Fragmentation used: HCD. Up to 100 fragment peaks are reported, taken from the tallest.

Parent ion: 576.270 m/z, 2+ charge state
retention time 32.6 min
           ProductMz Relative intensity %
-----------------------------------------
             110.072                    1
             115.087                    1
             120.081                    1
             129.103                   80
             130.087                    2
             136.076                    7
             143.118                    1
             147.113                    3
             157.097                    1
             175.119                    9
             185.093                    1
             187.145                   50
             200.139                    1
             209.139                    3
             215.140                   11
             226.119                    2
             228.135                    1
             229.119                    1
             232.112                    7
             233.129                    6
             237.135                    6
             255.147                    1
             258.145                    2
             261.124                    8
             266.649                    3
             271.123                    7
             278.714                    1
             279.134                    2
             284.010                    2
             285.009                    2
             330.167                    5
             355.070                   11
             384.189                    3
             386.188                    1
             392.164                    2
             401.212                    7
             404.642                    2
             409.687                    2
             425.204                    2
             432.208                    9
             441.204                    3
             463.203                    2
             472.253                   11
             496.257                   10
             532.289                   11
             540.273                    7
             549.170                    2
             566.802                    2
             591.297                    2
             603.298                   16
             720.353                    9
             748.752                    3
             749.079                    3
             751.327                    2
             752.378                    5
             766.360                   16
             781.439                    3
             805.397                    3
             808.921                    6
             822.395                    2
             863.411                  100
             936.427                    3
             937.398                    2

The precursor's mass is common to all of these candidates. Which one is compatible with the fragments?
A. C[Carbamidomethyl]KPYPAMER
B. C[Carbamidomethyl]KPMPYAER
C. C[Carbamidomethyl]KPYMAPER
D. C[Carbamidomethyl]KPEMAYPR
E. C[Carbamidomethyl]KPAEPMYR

C, sequence C[Carbamidomethyl]KPYMAPER. Compare the matched b and y ions: 7 for A, 6 for B, 10 for C, 6 for D and 7 for E.

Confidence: very high
Peak identities:
y1 175.119
y3 401.212
y4 472.253
y5 603.298
y6 766.360
y7 863.411
y7(2+) 432.208
y8(2+) 496.257
b3 386.188
b6 751.327
y3-NH3 384.189
b2-H2O 271.123
int. PY-CO 233.129
int. PY 261.124
int. PYM 392.164
int. PYMA 463.203
immonium Y 136.076